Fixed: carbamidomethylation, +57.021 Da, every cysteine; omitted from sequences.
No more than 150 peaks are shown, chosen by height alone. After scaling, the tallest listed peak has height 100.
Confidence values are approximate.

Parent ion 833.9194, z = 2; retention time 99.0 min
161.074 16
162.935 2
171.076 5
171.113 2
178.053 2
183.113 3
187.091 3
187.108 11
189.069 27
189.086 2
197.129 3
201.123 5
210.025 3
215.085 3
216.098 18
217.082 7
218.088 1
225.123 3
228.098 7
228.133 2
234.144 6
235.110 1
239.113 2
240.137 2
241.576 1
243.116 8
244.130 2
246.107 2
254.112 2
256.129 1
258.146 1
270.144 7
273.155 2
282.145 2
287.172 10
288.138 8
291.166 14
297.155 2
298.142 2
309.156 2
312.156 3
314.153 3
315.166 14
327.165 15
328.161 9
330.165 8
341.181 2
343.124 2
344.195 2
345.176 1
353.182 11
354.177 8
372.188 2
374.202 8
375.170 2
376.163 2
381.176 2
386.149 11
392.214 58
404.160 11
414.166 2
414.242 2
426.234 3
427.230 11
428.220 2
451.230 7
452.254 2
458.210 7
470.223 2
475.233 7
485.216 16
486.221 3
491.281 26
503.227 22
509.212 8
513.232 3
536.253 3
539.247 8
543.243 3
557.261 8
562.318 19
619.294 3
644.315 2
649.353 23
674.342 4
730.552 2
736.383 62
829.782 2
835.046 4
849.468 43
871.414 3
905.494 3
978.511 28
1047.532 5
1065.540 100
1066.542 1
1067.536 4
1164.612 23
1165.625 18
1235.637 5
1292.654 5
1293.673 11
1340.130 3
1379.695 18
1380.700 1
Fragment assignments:
| m/z | ion |
|---|---|
| 234.144 | y2+ +SK |
| 291.166 | y3+ +G |
| 392.214 | y4+ +T |
| 491.281 | y5+ +V |
| 562.318 | y6+ +A |
| 649.353 | y7+ +S |
| 736.383 | y8+ +S |
| 849.468 | y9+ +I |
| 978.511 | y10+ +E |
| 1065.540 | y11+ +S |
| 1164.612 | y12+ +V |
| 1235.637 | y13+ +A |
| 1379.695 | y15+ +SG |
| 189.069 | b2+ +GM |
| 288.138 | b3+ +V |
| 375.170 | b4+ +S |
| 503.227 | b6+ +GA |
| 273.155 | y3-H2O+ |
| 374.202 | y4-H2O+ |
| 1047.532 | y11-H2O+ |
| 485.216 | b6-H2O+ |
| 161.074 | a2+ |
| 475.233 | a6+ |
| 171.113 | internal AV |
| 183.113 | internal IS-H2O |
| 187.108 | internal VS |
| 189.086 | internal SE-CO |
| 201.123 | internal IS |
| 216.098 | internal SGA |
| 217.082 | internal SE |
| 228.098 | internal SSA-H2O |
| 228.133 | internal GAV |
| 244.130 | internal VSG |
| 246.107 | internal SSA |
| 258.146 | internal AVS |
| 312.156 | internal SEI-H2O |
| 315.166 | internal VSGA |
| 330.165 | internal SEI |
| 345.176 | internal SSAV |
| 486.221 | b6-H2O+ 13C |
| 1066.542 | y11+ 13C |
| 1165.625 | y12+ 13C |
| 1380.700 | y15+ 13C |
Putative peptide: GMVSGAVSEISSAVTGSK (confidence 99%)
Precursor mass error: -0.1 ppm | Matched intensity: 71% | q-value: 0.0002

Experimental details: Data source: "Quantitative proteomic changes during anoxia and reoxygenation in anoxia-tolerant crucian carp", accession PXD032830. Sample conditions: organism: Carassius carassius. Proteolysis: trypsin. Data acquired on Q Exactive.